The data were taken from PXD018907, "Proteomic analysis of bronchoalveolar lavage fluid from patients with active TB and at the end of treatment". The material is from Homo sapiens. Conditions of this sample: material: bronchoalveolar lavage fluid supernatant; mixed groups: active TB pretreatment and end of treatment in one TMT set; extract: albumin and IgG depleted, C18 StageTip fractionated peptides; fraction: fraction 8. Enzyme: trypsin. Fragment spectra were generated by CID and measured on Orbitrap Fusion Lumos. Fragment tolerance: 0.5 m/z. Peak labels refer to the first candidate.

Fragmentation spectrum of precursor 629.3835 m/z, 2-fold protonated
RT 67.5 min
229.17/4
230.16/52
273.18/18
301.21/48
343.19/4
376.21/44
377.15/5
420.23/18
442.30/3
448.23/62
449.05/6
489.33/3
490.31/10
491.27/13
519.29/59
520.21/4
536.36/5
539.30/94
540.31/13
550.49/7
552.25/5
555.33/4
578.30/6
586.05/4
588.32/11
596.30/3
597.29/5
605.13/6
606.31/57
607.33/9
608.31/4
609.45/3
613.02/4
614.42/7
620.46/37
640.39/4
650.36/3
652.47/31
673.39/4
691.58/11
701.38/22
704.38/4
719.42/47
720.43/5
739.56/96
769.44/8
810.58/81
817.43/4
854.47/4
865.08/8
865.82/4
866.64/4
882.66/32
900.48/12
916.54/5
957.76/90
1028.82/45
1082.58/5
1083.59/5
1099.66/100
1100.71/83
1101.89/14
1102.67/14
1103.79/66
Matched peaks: 376.21 y1 +K(+229.16), 539.30 y2 +Y, 652.47 y3 +I, 739.56 y4 +S, 810.58 y5 +A, 301.21 b1 +(+229.16)-A, 448.23 b2 +F, 519.29 b3 +A, 606.31 b4 +S, 719.42 b5 +I, 588.32 b4-H2O, 701.38 b5-H2O, 273.18 a1, 420.23 a2, 491.27 a3, 578.30 a4, 854.47 a6, 620.46 precursor-H2O++, 377.15 y1 isotope, 449.05 b2 isotope, 520.21 b3 isotope, 540.31 y2 isotope, 607.33 b4 isotope, 720.43 b5 isotope
Likeliest peptide: (+229.16)-AFASIYK(+229.16) (prob. 99%)
Elemental formula: C55[13C]8H98N10[15N]2O14
Theoretical neutral mass: 1256.7535 Da
Precursor error: -0.8 ppm
Backbone bonds with an ion: 6 of 6
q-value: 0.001
Neutral mass: 1256.752 Da
Specificity: one end was not made by the enzyme